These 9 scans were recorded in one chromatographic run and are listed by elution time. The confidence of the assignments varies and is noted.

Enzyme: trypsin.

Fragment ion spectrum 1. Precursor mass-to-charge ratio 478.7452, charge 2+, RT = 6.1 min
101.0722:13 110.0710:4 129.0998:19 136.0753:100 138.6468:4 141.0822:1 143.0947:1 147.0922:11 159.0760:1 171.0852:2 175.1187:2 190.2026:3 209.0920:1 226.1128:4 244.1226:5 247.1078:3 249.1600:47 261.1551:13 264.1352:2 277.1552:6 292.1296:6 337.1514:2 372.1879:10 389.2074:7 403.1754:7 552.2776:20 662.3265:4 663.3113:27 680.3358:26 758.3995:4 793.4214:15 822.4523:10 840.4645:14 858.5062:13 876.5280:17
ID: YLQYQNK [confident]
Peak assignments:
101.0722 13 imm(Q)
110.0710 4 ?
129.0998 19 ?
136.0753 100 imm(Y)
138.6468 4 ?
141.0822 1 ?
143.0947 1 ?
147.0922 11 ?
159.0760 1 ?
171.0852 2 ?
175.1187 2 ?
190.2026 3 ?
209.0920 1 ?
226.1128 4 ?
244.1226 5 ?
247.1078 3 ?
249.1600 47 a(2)
261.1551 13 y(2)
264.1352 2 internal QY-28
277.1552 6 b(2)
292.1296 6 internal QY
337.1514 2 ?
372.1879 10 y(3)-17
389.2074 7 ?
403.1754 7 ?
552.2776 20 y(4)
662.3265 4 ?
663.3113 27 y(5)-17
680.3358 26 y(5)
758.3995 4 ?
793.4214 15 y(6)
822.4523 10 ?
840.4645 14 ?
858.5062 13 ?
876.5280 17 ?

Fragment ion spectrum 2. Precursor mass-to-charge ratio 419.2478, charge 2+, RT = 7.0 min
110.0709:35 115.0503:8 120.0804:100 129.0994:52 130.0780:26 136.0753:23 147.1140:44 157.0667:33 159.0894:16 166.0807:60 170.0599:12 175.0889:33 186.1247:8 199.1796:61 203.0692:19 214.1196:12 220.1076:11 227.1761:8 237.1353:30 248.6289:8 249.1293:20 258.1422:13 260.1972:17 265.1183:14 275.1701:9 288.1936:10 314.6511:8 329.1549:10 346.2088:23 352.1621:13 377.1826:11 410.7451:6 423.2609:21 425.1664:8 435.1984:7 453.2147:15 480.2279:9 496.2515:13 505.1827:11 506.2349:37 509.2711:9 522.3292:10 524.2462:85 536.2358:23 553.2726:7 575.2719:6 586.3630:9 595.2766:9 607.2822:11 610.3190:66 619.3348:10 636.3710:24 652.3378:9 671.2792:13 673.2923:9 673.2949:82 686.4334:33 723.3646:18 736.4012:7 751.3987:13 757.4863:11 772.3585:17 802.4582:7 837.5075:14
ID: LITYAQK as its M+1 isotope [confident]
Peak assignments:
110.0709 35 ?
115.0503 8 ?
120.0804 100 ?
129.0994 52 ?
130.0780 26 ?
136.0753 23 imm(Y)
147.1140 44 y(1)
157.0667 33 ?
159.0894 16 ?
166.0807 60 ?
170.0599 12 ?
175.0889 33 ?
186.1247 8 ?
199.1796 61 a(2)
203.0692 19 ?
214.1196 12 ?
220.1076 11 ?
227.1761 8 b(2)
237.1353 30 ?
248.6289 8 ?
249.1293 20 ?
258.1422 13 y(2)-17
260.1972 17 ?
265.1183 14 ?
275.1701 9 y(2)
288.1936 10 ?
314.6511 8 ?
329.1549 10 ?
346.2088 23 y(3)
352.1621 13 ?
377.1826 11 ?
410.7451 6 ?
423.2609 21 ?
425.1664 8 ?
435.1984 7 ?
453.2147 15 ?
480.2279 9 ?
496.2515 13 ?
505.1827 11 ?
506.2349 37 ?
509.2711 9 y(4)
522.3292 10 ?
524.2462 85 ?
536.2358 23 ?
553.2726 7 ?
575.2719 6 ?
586.3630 9 ?
595.2766 9 ?
607.2822 11 ?
610.3190 66 y(5)
619.3348 10 ?
636.3710 24 ?
652.3378 9 ?
671.2792 13 ?
673.2923 9 ?
673.2949 82 ?
686.4334 33 ?
723.3646 18 ?
736.4012 7 ?
751.3987 13 ?
757.4863 11 ?
772.3585 17 ?
802.4582 7 ?
837.5075 14 ?

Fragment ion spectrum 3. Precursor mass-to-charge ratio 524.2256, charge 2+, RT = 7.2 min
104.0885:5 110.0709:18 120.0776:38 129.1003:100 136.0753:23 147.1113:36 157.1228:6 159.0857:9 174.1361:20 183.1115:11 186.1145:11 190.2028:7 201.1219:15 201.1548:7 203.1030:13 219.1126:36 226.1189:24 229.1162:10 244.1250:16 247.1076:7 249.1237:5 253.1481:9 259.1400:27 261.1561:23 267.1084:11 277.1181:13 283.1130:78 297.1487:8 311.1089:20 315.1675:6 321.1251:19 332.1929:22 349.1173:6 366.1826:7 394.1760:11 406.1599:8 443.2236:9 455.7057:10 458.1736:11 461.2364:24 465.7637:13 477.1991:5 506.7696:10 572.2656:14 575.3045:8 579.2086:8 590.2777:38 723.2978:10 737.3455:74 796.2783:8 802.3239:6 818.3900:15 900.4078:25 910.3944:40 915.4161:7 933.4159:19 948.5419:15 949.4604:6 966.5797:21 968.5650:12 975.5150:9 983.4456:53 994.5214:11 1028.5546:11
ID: M[Oxidation]YFEEANK [confident]
Peak assignments:
104.0885 5 ?
110.0709 18 ?
120.0776 38 ?
129.1003 100 ?
136.0753 23 imm(Y)
147.1113 36 y(1)
157.1228 6 ?
159.0857 9 ?
174.1361 20 ?
183.1115 11 ?
186.1145 11 ?
190.2028 7 ?
201.1219 15 ?
201.1548 7 ?
203.1030 13 ?
219.1126 36 ?
226.1189 24 ?
229.1162 10 ?
244.1250 16 ?
247.1076 7 b(2)-64
249.1237 5 ?
253.1481 9 ?
259.1400 27 ?
261.1561 23 y(2)
267.1084 11 ?
277.1181 13 ?
283.1130 78 a(2)
297.1487 8 ?
311.1089 20 b(2)
315.1675 6 y(3)-17
321.1251 19 ?
332.1929 22 y(3)
349.1173 6 ?
366.1826 7 ?
394.1760 11 b(3)-64
406.1599 8 internal FEE
443.2236 9 y(4)-18
455.7057 10 ?
458.1736 11 b(3)
461.2364 24 y(4)
465.7637 13 ?
477.1991 5 internal FEEA
506.7696 10 ?
572.2656 14 y(5)-18
575.3045 8 ?
579.2086 8 ?
590.2777 38 y(5)
723.2978 10 b(6)-64
737.3455 74 y(6)
796.2783 8 ?
802.3239 6 ?
818.3900 15 ?
900.4078 25 y(7)
910.3944 40 ?
915.4161 7 ?
933.4159 19 ?
948.5419 15 ?
949.4604 6 ?
966.5797 21 ?
968.5650 12 ?
975.5150 9 ?
983.4456 53 ?
994.5214 11 ?
1028.5546 11 ?

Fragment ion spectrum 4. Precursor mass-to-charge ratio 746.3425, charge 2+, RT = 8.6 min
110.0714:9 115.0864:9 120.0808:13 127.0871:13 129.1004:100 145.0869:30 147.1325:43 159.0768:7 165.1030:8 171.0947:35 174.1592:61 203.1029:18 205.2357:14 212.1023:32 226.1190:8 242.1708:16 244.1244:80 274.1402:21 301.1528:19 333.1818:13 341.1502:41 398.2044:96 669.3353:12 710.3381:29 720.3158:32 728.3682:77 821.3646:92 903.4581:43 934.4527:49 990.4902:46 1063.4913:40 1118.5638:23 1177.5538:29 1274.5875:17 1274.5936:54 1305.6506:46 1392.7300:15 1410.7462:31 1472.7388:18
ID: TDPNELTEEESAR as its M+1 isotope [probable]
Peak assignments:
110.0714 9 ?
115.0864 9 ?
120.0808 13 ?
127.0871 13 ?
129.1004 100 ?
145.0869 30 ?
147.1325 43 ?
159.0768 7 ?
165.1030 8 ?
171.0947 35 ?
174.1592 61 ?
203.1029 18 ?
205.2357 14 ?
212.1023 32 ?
226.1190 8 ?
242.1708 16 ?
244.1244 80 ?
274.1402 21 ?
301.1528 19 ?
333.1818 13 ?
341.1502 41 ?
398.2044 96 ?
669.3353 12 ?
710.3381 29 ?
720.3158 32 y(6)
728.3682 77 ?
821.3646 92 y(7)
903.4581 43 ?
934.4527 49 y(8)
990.4902 46 ?
1063.4913 40 y(9)
1118.5638 23 ?
1177.5538 29 ?
1274.5875 17 y(11)
1274.5936 54 ?
1305.6506 46 ?
1392.7300 15 ?
1410.7462 31 ?
1472.7388 18 ?

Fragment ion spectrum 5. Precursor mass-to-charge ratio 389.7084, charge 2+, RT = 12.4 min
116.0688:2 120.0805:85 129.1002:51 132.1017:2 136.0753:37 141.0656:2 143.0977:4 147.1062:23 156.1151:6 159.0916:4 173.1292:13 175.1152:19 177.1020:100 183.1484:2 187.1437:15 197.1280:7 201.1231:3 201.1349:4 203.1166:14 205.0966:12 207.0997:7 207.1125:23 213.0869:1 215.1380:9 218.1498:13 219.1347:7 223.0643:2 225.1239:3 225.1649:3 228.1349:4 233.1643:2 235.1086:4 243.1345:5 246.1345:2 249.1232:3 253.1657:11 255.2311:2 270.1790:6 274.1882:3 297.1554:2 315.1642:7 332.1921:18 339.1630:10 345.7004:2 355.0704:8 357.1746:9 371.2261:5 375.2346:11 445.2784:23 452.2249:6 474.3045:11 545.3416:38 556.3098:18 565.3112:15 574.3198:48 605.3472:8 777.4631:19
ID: GFELNAK [probable]
Peak assignments:
116.0688 2 ?
120.0805 85 imm(F)
129.1002 51 ?
132.1017 2 ?
136.0753 37 ?
141.0656 2 ?
143.0977 4 ?
147.1062 23 ?
156.1151 6 ?
159.0916 4 ?
173.1292 13 ?
175.1152 19 ?
177.1020 100 a(2)
183.1484 2 ?
187.1437 15 ?
197.1280 7 ?
201.1231 3 y(2)-17
201.1349 4 ?
203.1166 14 ?
205.0966 12 b(2)
207.0997 7 ?
207.1125 23 ?
213.0869 1 ?
215.1380 9 internal EL-28
218.1498 13 y(2)
219.1347 7 ?
223.0643 2 ?
225.1239 3 internal EL-18
225.1649 3 ?
228.1349 4 internal LN
233.1643 2 ?
235.1086 4 ?
243.1345 5 internal EL
246.1345 2 ?
249.1232 3 ?
253.1657 11 ?
255.2311 2 ?
270.1790 6 ?
274.1882 3 ?
297.1554 2 ?
315.1642 7 y(3)-17
332.1921 18 y(3)
339.1630 10 ?
345.7004 2 ?
355.0704 8 ?
357.1746 9 internal ELN
371.2261 5 ?
375.2346 11 ?
445.2784 23 y(4)
452.2249 6 ?
474.3045 11 ?
545.3416 38 ?
556.3098 18 y(5)-18
565.3112 15 ?
574.3198 48 y(5)
605.3472 8 ?
777.4631 19 ?

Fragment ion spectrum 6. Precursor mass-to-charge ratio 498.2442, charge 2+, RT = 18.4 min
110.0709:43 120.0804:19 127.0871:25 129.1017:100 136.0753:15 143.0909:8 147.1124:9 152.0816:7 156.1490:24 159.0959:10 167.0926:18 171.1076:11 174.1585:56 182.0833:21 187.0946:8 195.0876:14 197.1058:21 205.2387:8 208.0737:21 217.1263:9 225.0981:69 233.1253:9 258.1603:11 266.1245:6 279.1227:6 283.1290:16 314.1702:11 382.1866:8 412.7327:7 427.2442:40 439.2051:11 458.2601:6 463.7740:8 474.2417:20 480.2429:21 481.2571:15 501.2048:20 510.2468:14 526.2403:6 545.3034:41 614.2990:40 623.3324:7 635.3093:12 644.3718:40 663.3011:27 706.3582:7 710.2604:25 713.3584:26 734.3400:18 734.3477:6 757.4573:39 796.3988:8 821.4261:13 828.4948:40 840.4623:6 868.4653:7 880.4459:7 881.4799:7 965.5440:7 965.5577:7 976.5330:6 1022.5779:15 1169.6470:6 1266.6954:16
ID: DRNDLVTY [possible]; or DRNDIVTY [unlikely]
The I/L forms fit the peaks equally well.
Peak assignments for the first candidate:
110.0709 43 ?
120.0804 19 ?
127.0871 25 ?
129.1017 100 ?
136.0753 15 imm(Y)
143.0909 8 ?
147.1124 9 ?
152.0816 7 ?
156.1490 24 ?
159.0959 10 ?
167.0926 18 ?
171.1076 11 ?
174.1585 56 ?
182.0833 21 y(1)
187.0946 8 ?
195.0876 14 ?
197.1058 21 ?
205.2387 8 ?
208.0737 21 ?
217.1263 9 ?
225.0981 69 ?
233.1253 9 ?
258.1603 11 ?
266.1245 6 ?
279.1227 6 ?
283.1290 16 y(2)
314.1702 11 ?
382.1866 8 ?
412.7327 7 ?
427.2442 40 ?
439.2051 11 ?
458.2601 6 ?
463.7740 8 ?
474.2417 20 ?
480.2429 21 ?
481.2571 15 ?
501.2048 20 b(4)
510.2468 14 ?
526.2403 6 ?
545.3034 41 ?
614.2990 40 b(5)
623.3324 7 ?
635.3093 12 ?
644.3718 40 ?
663.3011 27 ?
706.3582 7 ?
710.2604 25 ?
713.3584 26 b(6)
734.3400 18 ?
734.3477 6 ?
757.4573 39 ?
796.3988 8 b(7)-18
821.4261 13 ?
828.4948 40 ?
840.4623 6 ?
868.4653 7 ?
880.4459 7 y(7)
881.4799 7 ?
965.5440 7 ?
965.5577 7 ?
976.5330 6 ?
1022.5779 15 ?
1169.6470 6 ?
1266.6954 16 ?

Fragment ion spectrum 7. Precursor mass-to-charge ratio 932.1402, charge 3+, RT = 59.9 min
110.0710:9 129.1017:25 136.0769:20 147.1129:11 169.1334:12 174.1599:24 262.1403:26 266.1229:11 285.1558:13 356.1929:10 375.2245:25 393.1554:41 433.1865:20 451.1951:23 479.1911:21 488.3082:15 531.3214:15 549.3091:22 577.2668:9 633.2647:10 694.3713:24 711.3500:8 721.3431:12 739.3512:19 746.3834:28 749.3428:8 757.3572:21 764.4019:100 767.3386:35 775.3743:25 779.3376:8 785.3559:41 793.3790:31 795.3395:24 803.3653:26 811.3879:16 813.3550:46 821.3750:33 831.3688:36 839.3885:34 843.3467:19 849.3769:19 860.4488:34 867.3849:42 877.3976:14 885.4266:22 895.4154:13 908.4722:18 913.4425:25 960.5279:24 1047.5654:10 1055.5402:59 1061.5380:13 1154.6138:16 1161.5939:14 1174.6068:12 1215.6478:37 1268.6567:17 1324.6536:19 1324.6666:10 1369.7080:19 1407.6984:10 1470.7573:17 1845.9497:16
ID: HQLAVTNPVSNYTTNVFDVYGVIDK [confident]
Peak assignments:
110.0710 9 imm(H)
129.1017 25 y(1)-18
136.0769 20 imm(Y)
147.1129 11 y(1)
169.1334 12 ?
174.1599 24 ?
262.1403 26 y(2)
266.1229 11 b(2)
285.1558 13 ?
356.1929 10 ?
375.2245 25 y(3)
393.1554 41 ?
433.1865 20 ?
451.1951 23 ?
479.1911 21 ?
488.3082 15 ?
531.3214 15 y(5)
549.3091 22 b(5)
577.2668 9 ?
633.2647 10 ?
694.3713 24 y(6)
711.3500 8 ?
721.3431 12 ?
739.3512 19 ?
746.3834 28 ?
749.3428 8 ?
757.3572 21 ?
764.4019 100 b(7)
767.3386 35 ?
775.3743 25 ?
779.3376 8 ?
785.3559 41 ?
793.3790 31 ?
795.3395 24 ?
803.3653 26 ?
811.3879 16 ?
813.3550 46 ?
821.3750 33 ?
831.3688 36 ?
839.3885 34 ?
843.3467 19 ?
849.3769 19 ?
860.4488 34 ?
867.3849 42 ?
877.3976 14 ?
885.4266 22 ?
895.4154 13 ?
908.4722 18 y(8)
913.4425 25 ?
960.5279 24 b(9)
1047.5654 10 b(10)
1055.5402 59 y(9)
1061.5380 13 ?
1154.6138 16 y(10)
1161.5939 14 b(11)
1174.6068 12 ?
1215.6478 37 ?
1268.6567 17 y(11)
1324.6536 19 b(24)^2
1324.6666 10 b(12)
1369.7080 19 y(12)
1407.6984 10 b(13)-18
1470.7573 17 y(13)
1845.9497 16 ?

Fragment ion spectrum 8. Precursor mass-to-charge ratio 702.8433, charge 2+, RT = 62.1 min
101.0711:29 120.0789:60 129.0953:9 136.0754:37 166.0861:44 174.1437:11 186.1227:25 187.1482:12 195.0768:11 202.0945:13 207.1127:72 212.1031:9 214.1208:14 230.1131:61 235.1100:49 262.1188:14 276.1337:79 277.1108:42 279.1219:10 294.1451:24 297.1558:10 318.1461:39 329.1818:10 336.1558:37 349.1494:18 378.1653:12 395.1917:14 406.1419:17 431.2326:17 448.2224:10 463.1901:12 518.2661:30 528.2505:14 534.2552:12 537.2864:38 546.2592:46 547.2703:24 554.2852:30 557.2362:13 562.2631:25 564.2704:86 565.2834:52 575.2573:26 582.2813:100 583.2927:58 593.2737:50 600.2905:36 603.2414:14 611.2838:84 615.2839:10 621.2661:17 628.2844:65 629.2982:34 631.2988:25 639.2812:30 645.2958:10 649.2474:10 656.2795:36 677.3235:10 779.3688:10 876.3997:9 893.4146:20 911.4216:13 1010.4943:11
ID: AYTINSFNVTQF [confident]
Peak assignments:
101.0711 29 imm(Q)
120.0789 60 imm(F)
129.0953 9 ?
136.0754 37 imm(Y)
166.0861 44 y(1)
174.1437 11 ?
186.1227 25 ?
187.1482 12 ?
195.0768 11 ?
202.0945 13 ?
207.1127 72 a(2)
212.1031 9 ?
214.1208 14 ?
230.1131 61 ?
235.1100 49 b(2)
262.1188 14 ?
276.1337 79 y(2)-18
277.1108 42 ?
279.1219 10 ?
294.1451 24 y(2)
297.1558 10 ?
318.1461 39 b(3)-18
329.1818 10 internal TIN
336.1558 37 b(3)
349.1494 18 internal NSF
378.1653 12 y(3)-17
395.1917 14 y(3)
406.1419 17 ?
431.2326 17 b(4)-18
448.2224 10 internal SFNV
463.1901 12 internal NSFN
518.2661 30 ?
528.2505 14 ?
534.2552 12 ?
537.2864 38 ?
546.2592 46 b(5)-17
547.2703 24 ?
554.2852 30 ?
557.2362 13 ?
562.2631 25 ?
564.2704 86 ?
565.2834 52 ?
575.2573 26 ?
582.2813 100 ?
583.2927 58 ?
593.2737 50 ?
600.2905 36 ?
603.2414 14 ?
611.2838 84 ?
615.2839 10 ?
621.2661 17 ?
628.2844 65 ?
629.2982 34 ?
631.2988 25 ?
639.2812 30 ?
645.2958 10 ?
649.2474 10 ?
656.2795 36 ?
677.3235 10 ?
779.3688 10 b(7)-18
876.3997 9 ?
893.4146 20 b(8)-18
911.4216 13 b(8)
1010.4943 11 b(9)

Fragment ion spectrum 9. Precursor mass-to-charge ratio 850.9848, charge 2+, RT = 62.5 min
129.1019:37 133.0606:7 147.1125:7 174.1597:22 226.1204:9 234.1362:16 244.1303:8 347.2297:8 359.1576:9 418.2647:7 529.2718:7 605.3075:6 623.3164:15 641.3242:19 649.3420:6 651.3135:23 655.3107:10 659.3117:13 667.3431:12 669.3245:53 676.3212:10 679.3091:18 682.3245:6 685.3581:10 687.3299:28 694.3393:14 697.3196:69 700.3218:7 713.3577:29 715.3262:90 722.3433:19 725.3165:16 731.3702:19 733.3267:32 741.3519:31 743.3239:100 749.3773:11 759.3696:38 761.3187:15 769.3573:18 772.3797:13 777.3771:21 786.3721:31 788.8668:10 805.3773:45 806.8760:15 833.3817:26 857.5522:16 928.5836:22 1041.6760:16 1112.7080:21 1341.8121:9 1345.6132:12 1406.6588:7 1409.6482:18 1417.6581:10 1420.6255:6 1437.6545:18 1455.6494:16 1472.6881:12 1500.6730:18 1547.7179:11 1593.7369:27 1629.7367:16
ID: DKDTQALAAAALLALSK as its M+1 isotope [probable]
Peak assignments:
129.1019 37 y(1)-18
133.0606 7 ?
147.1125 7 y(1)
174.1597 22 ?
226.1204 9 b(2)-18
234.1362 16 ?
244.1303 8 b(2)
347.2297 8 y(3)
359.1576 9 b(3)
418.2647 7 y(4)
529.2718 7 ?
605.3075 6 ?
623.3164 15 ?
641.3242 19 ?
649.3420 6 ?
651.3135 23 ?
655.3107 10 ?
659.3117 13 b(6)
667.3431 12 ?
669.3245 53 ?
676.3212 10 ?
679.3091 18 ?
682.3245 6 ?
685.3581 10 ?
687.3299 28 ?
694.3393 14 ?
697.3196 69 ?
700.3218 7 ?
713.3577 29 ?
715.3262 90 ?
722.3433 19 ?
725.3165 16 ?
731.3702 19 ?
733.3267 32 ?
741.3519 31 ?
743.3239 100 ?
749.3773 11 ?
759.3696 38 ?
761.3187 15 ?
769.3573 18 ?
772.3797 13 b(7)
777.3771 21 ?
786.3721 31 ?
788.8668 10 ?
805.3773 45 ?
806.8760 15 ?
833.3817 26 ?
857.5522 16 y(9)
928.5836 22 y(10)
1041.6760 16 y(11)
1112.7080 21 y(12)
1341.8121 9 y(14)
1345.6132 12 ?
1406.6588 7 ?
1409.6482 18 ?
1417.6581 10 ?
1420.6255 6 ?
1437.6545 18 ?
1455.6494 16 ?
1472.6881 12 ?
1500.6730 18 ?
1547.7179 11 ?
1593.7369 27 ?
1629.7367 16 ?